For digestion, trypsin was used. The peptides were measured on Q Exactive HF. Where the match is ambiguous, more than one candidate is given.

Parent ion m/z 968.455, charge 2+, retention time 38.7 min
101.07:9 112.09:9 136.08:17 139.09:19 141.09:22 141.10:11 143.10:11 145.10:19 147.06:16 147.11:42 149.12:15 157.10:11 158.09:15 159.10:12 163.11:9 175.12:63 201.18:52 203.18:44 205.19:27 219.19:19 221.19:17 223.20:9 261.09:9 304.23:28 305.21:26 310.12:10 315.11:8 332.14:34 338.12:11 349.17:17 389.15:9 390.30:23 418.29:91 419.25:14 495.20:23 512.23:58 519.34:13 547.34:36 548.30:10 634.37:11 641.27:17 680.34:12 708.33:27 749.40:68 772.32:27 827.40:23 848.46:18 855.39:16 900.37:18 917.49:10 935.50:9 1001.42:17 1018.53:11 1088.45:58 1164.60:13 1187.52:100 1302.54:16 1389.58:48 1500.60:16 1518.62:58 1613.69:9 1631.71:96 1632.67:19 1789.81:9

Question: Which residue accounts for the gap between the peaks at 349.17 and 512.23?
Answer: Observed 163.06, residue mass 163.06, matched to tyrosine (Y).

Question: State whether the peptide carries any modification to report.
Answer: Yes: an iTRAQ 8-plex tag on the N-terminus and propionamide on C12.

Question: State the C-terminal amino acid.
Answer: Arginine [R].

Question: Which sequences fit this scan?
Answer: [+304.2054]-LESDVSTQMEYC[+71.0371]R
Conf.: 0.90

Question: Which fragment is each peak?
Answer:
y_1+: 175.12
y_2+: 349.17
y_3+: 512.23
y_4+: 641.27
y_5+: 772.32
y_6+: 900.37
y_7+: 1001.42
y_8+: 1088.45
y_9+: 1187.52
y_10+: 1302.54
y_11+: 1389.58
y_12+: 1518.62
b_1+: 418.29
b_2+: 547.34
b_3+: 634.37
b_4+: 749.40
b_5+: 848.46
b_6+: 935.50
b_8+: 1164.60
y_1-NH3+: 158.09
y_2-NH3+: 332.14
y_3-NH3+: 495.20
y_12-H2O+: 1500.60
b_6-H2O+: 917.49
b_7-H2O+: 1018.53
a_1+: 390.30
a_2+: 519.34
int(ME): 261.09
int(YC[+71.0371]-CO): 310.12
int(YC[+71.0371]): 338.12
int(QME): 389.15
imm. Q: 101.07
imm. R-NH3: 112.09
imm. Y: 136.08
tag ion: 305.21

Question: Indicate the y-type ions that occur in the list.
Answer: y1, y2, y3, y4, y5, y6, y7, y8, y9, y10, y11 and y12.